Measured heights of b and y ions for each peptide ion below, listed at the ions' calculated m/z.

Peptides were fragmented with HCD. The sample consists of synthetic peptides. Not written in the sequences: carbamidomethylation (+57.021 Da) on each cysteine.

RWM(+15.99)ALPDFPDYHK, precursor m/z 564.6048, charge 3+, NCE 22
147.113 2 y(1)
245.615 9 b(3)++
281.134 23 b(4)++
281.635 6 y(4)++
284.172 2 y(2)
330.161 25 y(5)++
337.676 18 b(5)++
386.202 2 b(6)++
403.695 30 y(6)++
443.716 2 b(7)++
447.235 5 y(3)
490.223 10 b(3)
509.735 97 y(8)++
517.250 4 b(8)++
561.260 100 b(4)
562.262 28 y(4)
566.277 3 y(9)++
659.315 50 y(5)
674.344 75 b(5)
773.351 3 b(12)++
806.383 14 y(6)
886.424 34 b(7)
921.410 9 y(7)
1018.463 77 y(8)
1033.492 10 b(8)

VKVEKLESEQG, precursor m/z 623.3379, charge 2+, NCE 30
204.098 40 y(2)
228.171 64 b(2)
327.239 21 b(3)
333.140 4 y(3)
420.173 9 y(4)
456.282 11 b(4)
457.271 4 b(8)++
521.793 13 b(9)++
549.215 7 y(5)
573.804 48 y(10)++
584.377 9 b(5)
585.822 37 b(10)++
662.299 9 y(6)
697.461 13 b(6)
790.394 17 y(7)
826.503 22 b(7)
913.535 11 b(8)
919.437 34 y(8)
1018.505 100 y(9)
1042.578 42 b(9)
1146.600 3 y(10)

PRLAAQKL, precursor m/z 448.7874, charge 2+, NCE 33
132.102 15 y(1)
219.645 2 b(4)++
254.161 12 b(2)
255.163 6 b(5)++
260.197 24 y(2)
319.193 4 b(6)++
367.245 2 b(3)
383.240 5 b(7)++
438.282 20 b(4)
509.319 67 b(5)
637.378 100 b(6)
765.473 11 b(7)

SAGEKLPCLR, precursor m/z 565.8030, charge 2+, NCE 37
159.076 16 b(2)
175.119 10 y(1)
216.098 15 b(3)
288.203 2 y(2)
345.140 7 b(4)
393.736 3 y(6)++
448.234 2 y(3)
473.235 2 b(5)
486.768 6 y(8)++
522.287 5 y(9)++
545.286 100 y(4)
586.320 8 b(6)
658.370 43 y(5)
786.465 27 y(6)
915.508 6 y(7)
972.530 16 y(8)